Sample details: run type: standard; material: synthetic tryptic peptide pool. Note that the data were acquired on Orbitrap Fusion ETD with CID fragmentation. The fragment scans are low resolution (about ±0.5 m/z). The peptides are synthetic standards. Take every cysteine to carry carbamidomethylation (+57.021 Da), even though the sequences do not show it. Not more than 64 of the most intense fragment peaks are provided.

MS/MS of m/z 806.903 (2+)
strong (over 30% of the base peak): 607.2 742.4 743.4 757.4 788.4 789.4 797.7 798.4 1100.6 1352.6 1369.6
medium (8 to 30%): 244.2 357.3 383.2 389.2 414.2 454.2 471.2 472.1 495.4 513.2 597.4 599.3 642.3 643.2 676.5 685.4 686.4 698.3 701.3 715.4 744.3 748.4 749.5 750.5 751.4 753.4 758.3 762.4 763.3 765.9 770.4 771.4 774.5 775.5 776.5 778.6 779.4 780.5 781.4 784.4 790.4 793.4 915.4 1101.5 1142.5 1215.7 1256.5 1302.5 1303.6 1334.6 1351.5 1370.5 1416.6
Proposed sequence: VPNSDGQTQSQNLPK
Match confidence: 0.99
Other contenders: none in contention
Mods: none | Chemical formula: C66H109N21O26 | Monoisotopic mass: 1611.7853 Da | Bond coverage: 11 of 14 | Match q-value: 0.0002 | Precursor neutral mass: 1611.791 Da
Assignments: 757.4 [y14++]; 797.7 [precursor-H2O++]; 1369.6 [b13+]; 1100.6 [y10+]; 1352.6 [b13-NH3+]; 915.4 [y8+]; 686.4 [y6+]; 1370.5 [b13+ 13C]; 244.2 [y2+]; 698.3 [b7+]; 513.2 [b5+]; 1302.5 [y12+]; 1351.5 [b13-H2O+]; 1256.5 [b12+]; 1215.7 [y11+]; 471.2 [y4+]; 1101.5 [y10+ 13C]; 771.4 [a8+]; 1416.6 [y13+]; 357.3 [y3+]; 599.3 [y5+]; 1303.6 [y12+ 13C]; 781.4 [b8-H2O+]; 1142.5 [b11+]